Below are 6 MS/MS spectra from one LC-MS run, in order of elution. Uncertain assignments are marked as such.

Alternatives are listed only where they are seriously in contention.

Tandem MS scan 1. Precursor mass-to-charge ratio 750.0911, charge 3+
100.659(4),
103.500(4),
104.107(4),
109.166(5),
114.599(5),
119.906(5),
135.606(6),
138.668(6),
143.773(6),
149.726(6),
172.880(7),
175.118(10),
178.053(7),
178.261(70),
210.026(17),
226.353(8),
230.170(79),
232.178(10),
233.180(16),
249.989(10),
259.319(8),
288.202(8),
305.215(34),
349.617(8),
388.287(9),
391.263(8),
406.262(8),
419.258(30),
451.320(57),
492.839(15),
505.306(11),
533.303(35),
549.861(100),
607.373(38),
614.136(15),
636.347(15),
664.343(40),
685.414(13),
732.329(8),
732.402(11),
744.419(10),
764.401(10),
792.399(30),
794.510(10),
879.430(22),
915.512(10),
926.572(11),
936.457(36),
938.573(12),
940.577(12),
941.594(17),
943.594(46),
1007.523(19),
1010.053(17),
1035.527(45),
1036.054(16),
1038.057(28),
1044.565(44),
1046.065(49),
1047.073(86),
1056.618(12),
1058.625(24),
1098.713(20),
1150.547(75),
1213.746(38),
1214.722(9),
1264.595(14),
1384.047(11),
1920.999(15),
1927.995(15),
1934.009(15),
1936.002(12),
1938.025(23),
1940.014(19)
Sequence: [+304.2071]-NNMQSGVN[+0.9840]NTK[+304.2071]K[+304.2071]
Assignment confidence: almost certain
PTMs: a TMTpro tag on the N-terminus, deamidation on N8, a TMTpro tag on K11 and a TMTpro tag on K12
Source protein: NADH dehydrogenase [ubiquinone] iron-sulfur protein 4, mitochondrial (Ndufs4, Q9CXZ1)
Neutral mass: 2247.251 Da
Residues whose order the peaks leave open: T10-K11
Labelled peaks:
451.320,y1 +K[+304.2071]
492.839,y3++ +TK[+304.2071]
1098.713,y4 +N
549.861,y4++
1213.746,y5 +N[+0.9840]
607.373,y5++
685.414,y7++ +GV
915.512,y11++
419.258,b1 +[+304.2071]-N
533.303,b2 +N
664.343,b3 +M
792.399,b4 +Q
879.430,b5 +S
936.457,b6 +G
1035.527,b7 +V
1150.547,b8 +N[+0.9840]
1264.595,b9 +N
391.263,a1
505.306,a2
636.347,a3
764.401,a4
1007.523,a7
744.419,p-NH3+++
305.215,cleaved tag

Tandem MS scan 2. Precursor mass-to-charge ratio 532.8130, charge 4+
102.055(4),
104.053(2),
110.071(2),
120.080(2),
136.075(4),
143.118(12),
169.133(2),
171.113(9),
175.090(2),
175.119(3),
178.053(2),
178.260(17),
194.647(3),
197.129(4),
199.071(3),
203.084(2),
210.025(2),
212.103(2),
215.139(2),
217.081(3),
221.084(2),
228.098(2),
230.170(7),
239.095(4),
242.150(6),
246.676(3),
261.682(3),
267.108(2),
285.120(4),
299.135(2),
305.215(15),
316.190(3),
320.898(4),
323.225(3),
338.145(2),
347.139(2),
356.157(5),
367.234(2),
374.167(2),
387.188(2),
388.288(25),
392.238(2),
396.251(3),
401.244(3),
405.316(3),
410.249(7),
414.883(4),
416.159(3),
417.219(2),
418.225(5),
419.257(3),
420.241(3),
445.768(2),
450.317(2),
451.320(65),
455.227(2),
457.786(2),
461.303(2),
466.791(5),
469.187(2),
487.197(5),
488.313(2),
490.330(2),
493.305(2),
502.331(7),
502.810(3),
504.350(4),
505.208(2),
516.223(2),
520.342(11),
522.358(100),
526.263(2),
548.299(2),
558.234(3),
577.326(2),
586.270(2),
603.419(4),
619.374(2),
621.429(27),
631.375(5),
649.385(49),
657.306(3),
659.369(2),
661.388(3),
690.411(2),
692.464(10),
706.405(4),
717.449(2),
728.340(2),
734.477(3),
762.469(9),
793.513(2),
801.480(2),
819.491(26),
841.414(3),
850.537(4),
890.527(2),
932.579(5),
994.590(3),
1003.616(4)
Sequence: K[+304.2071]SEIGIAMGSGTAVAK[+304.2071]
Assignment confidence: almost certain
PTMs: a TMTpro tag on K1 and a TMTpro tag on K16
Source protein: Sarcoplasmic/endoplasmic reticulum calcium ATPase 2 (Atp2a2, O55143)
Neutral mass: 2127.223 Da
Residues whose order the peaks leave open: K1-S2, G9-S10
Labelled peaks:
451.320,y1 +K[+304.2071]
522.358,y2 +A
261.682,y2++
621.429,y3 +V
692.464,y4 +A
793.513,y5 +T
850.537,y6 +G
994.590,y8 +GS
520.342,b2 +K[+304.2071]S
649.385,b3 +E
762.469,b4 +I
819.491,b5 +G
410.249,b5++
932.579,b6 +I
466.791,b6++
1003.616,b7 +A
504.350,y2-H2O
603.419,y3-H2O
502.331,b2-H2O
631.375,b3-H2O
316.190,b3-H2O++
801.480,b5-H2O
401.244,b5-H2O++
457.786,b6-H2O++
493.305,b7-H2O++
659.369,b11-H2O++
405.316,a1
734.477,a4
143.118,internal IG-CO
171.113,internal IG
175.090,internal AM-CO
199.071,internal SE-H2O
203.084,internal AM
217.081,internal SE
242.150,internal GIA
347.139,internal AMGS
387.188,internal SEIG
102.055,Imm-E
104.053,Imm-M
305.215,cleaved tag

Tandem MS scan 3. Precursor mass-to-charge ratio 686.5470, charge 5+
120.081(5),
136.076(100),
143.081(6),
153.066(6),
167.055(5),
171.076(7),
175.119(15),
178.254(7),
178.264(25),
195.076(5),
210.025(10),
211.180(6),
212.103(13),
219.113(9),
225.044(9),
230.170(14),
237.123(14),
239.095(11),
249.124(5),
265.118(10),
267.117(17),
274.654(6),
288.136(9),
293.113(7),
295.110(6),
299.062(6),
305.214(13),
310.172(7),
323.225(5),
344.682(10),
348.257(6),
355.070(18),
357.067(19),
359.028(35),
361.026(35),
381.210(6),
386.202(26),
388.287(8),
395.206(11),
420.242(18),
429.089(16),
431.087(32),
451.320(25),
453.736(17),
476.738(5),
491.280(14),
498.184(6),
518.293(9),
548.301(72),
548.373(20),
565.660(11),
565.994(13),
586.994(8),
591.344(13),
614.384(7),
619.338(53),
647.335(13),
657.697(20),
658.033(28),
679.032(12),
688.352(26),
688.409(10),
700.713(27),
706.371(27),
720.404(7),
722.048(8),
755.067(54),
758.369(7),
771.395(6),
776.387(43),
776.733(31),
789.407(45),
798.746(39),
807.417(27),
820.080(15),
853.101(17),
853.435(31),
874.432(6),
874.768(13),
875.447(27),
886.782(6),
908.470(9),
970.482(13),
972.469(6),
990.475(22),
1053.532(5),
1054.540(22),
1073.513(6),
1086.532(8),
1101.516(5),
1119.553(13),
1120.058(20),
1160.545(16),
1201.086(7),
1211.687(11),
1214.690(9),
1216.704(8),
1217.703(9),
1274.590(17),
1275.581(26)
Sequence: [+304.2071]-DAGASTYMYEFEYRPSFVSAM[+15.9949]RPK[+304.2071] as its M+1 isotope
Assignment confidence: highly likely
PTMs: a TMTpro tag on the N-terminus, oxidation on M21 and a TMTpro tag on K24
Source protein: Carboxylesterase 1D (Ces1d, Q8VCT4)
Neutral mass: 3427.699 Da (M+1 peak)
Residues whose order the peaks leave open: F11-E12, Y13-R14, P15-R22
Labelled peaks:
451.320,y1 +K[+304.2071]
548.373,y2 +P
720.404,y10++
586.994,y12+++ +YR
679.032,y14+++ +FE
722.048,y15+++ +E
820.080,y17+++ +MY
874.432,y18+++ +Y
420.242,b1 +[+304.2071]-D
491.280,b2 +A
548.301,b3 +G
619.338,b4 +A
706.371,b5 +S
807.417,b6 +T
970.482,b7 +Y
1101.516,b8 +M
688.409,y10-CH4SO++
789.407,b6-H2O
591.344,a4
120.081,Imm-F
136.076,Imm-Y
305.214,cleaved tag
874.768,y18+++ isotope

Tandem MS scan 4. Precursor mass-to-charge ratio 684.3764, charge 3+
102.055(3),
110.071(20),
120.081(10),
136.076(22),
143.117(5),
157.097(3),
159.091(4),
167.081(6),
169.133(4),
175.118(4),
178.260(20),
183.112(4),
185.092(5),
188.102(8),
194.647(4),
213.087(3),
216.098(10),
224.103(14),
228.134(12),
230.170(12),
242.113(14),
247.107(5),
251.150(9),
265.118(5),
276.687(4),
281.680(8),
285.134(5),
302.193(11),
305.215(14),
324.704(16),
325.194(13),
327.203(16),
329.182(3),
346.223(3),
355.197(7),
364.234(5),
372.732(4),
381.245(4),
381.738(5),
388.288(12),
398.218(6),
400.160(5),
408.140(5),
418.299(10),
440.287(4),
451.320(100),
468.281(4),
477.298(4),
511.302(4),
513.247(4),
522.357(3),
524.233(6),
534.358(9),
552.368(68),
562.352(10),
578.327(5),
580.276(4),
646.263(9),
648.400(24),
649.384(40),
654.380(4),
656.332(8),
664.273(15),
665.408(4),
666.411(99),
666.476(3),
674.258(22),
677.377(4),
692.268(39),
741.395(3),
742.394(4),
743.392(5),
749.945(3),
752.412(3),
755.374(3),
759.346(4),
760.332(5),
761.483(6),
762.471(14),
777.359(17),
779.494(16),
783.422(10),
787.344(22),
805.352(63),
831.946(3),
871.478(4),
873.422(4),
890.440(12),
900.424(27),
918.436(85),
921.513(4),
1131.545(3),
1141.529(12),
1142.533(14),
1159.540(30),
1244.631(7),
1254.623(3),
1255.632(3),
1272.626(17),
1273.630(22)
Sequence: EYDFHLLPSGIINTK[+304.2071]
Assignment confidence: almost certain
PTMs: a TMTpro tag on K15
Source protein: Adenylosuccinate synthetase isozyme 1 (Adss1, P28650)
Neutral mass: 2050.107 Da
Residues whose order the peaks leave open: E1-D3, F4-H5, P8-G10
Labelled peaks:
451.320,y1 +K[+304.2071]
552.368,y2 +T
276.687,y2++
666.411,y3 +N
779.494,y4 +I
408.140,b3 +EYD
692.268,b5 +FH
805.352,b6 +L
918.436,b7 +L
1159.540,b10 +PSG
580.276,b10++
1272.626,b11 +I
534.358,y2-H2O
648.400,y3-H2O
649.384,y3-NH3
324.704,y3-H2O++
325.194,y3-NH3++
761.483,y4-H2O
762.471,y4-NH3
381.245,y4-H2O++
381.738,y4-NH3++
674.258,b5-H2O
787.344,b6-H2O
900.424,b7-H2O
1141.529,b10-H2O
1254.623,b11-H2O
102.055,a1
265.118,a2
664.273,a5
777.359,a6
890.440,a7
1131.545,a10
1244.631,a11
157.097,internal PS-CO
167.081,internal PS-H2O
185.092,internal PS
188.102,internal NT-CO
216.098,internal NT
224.103,internal PSG-H2O
228.134,internal IN
242.113,internal PSG
251.150,internal HL
285.134,internal FH
329.182,internal INT
355.197,internal LPSG
364.234,internal HLL
398.218,internal FHL
400.160,internal DFH
468.281,internal PSGII
511.302,internal FHLL
513.247,internal DFHL
110.071,Imm-H
120.081,Imm-F
136.076,Imm-Y
305.215,cleaved tag
1142.533,b10-H2O isotope
1255.632,b11-H2O isotope
1273.630,b11 isotope

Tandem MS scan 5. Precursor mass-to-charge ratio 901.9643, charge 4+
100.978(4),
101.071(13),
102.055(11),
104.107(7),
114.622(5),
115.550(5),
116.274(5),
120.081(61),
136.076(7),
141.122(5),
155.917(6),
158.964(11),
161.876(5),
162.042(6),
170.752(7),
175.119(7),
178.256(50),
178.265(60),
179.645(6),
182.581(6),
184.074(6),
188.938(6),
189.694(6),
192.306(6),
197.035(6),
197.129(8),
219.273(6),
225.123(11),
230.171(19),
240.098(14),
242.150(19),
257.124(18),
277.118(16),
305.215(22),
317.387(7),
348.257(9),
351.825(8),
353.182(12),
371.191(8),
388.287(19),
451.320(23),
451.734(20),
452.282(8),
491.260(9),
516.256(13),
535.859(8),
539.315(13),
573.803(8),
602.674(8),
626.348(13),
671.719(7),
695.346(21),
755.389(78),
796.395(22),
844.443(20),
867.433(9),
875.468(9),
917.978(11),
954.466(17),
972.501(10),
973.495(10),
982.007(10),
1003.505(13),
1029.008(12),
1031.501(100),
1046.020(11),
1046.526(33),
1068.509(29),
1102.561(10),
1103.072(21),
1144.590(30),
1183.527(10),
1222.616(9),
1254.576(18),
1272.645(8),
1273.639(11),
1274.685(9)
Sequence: [+304.2071]-FSSEFELQQLEQFK[+304.2071]ADNSATGFGTGTR as its M+1 isotope
Assignment confidence: almost certain
PTMs: a TMTpro tag on the N-terminus and a TMTpro tag on K14
Source protein: Aminopeptidase N (Anpep, P97449)
Neutral mass: 3603.828 Da (M+1 peak)
Residues whose order the peaks leave open: F5-E6, E11-K14, G21-F22, G23-T26
Labelled peaks:
175.119,y1 +R
491.260,y5
695.346,y7 +GF
796.395,y8 +T
867.433,y9 +A
954.466,y10 +S
1068.509,y11 +N
1183.527,y12 +D
1254.576,y13 +A
1046.020,y17++
1102.561,y18++ +L
452.282,b1 +[+304.2071]-F
539.315,b2 +S
626.348,b3 +S
755.389,b4 +E
1031.501,b6 +FE
1144.590,b7 +L
1272.645,b8 +Q
972.501,y16-H2O++
1003.505,a6
242.150,internal LQ
257.124,internal QQ
277.118,internal EF
353.182,internal ELQ-H2O
371.191,internal ELQ
101.071,Imm-Q
102.055,Imm-E
120.081,Imm-F
305.215,cleaved tag
1046.526,y17++ isotope
1103.072,y18++ isotope
1273.639,b8 isotope

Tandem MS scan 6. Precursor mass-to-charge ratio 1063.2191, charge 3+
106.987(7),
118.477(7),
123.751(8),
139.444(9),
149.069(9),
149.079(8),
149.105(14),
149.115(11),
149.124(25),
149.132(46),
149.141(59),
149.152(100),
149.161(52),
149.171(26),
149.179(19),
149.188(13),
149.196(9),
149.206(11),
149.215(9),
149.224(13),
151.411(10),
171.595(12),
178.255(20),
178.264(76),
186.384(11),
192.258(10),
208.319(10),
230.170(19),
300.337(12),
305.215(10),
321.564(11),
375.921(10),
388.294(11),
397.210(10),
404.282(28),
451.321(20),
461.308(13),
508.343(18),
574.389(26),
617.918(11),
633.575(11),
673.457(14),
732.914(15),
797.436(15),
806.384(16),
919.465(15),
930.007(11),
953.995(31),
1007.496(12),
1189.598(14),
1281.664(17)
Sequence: [+304.2071]-VGLVQYN[+0.9840]SDPTDEFFLRDFSTK[+304.2071]
Assignment confidence: more likely than not
Could also be: [+304.2071]-VGLVQ[+0.9840]YNSDPTDEFFLRDFSTK[+304.2071] - less likely
Source protein: Collagen alpha-3(VI) chain (Col6a3, E9PWQ3)
Neutral mass: 3186.635 Da
Labelled peaks (first sequence):
451.321,y1 +K[+304.2071]
732.914,y9++
797.436,y10++ +E
953.995,y13++ +PTD
404.282,b1 +[+304.2071]-V
461.308,b2 +G
574.389,b3 +L
673.457,b4 +V
1281.664,b9
305.215,cleaved tag

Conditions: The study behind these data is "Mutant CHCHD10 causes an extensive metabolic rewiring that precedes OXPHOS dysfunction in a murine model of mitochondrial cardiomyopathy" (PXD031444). Organism: Mus musculus. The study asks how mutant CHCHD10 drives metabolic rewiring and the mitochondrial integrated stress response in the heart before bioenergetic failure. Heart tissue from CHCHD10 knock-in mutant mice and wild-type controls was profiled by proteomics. Conditions of this sample: material: heart. The proteins underwent trypsin digestion. Run on Orbitrap Fusion Lumos, fragmented with HCD.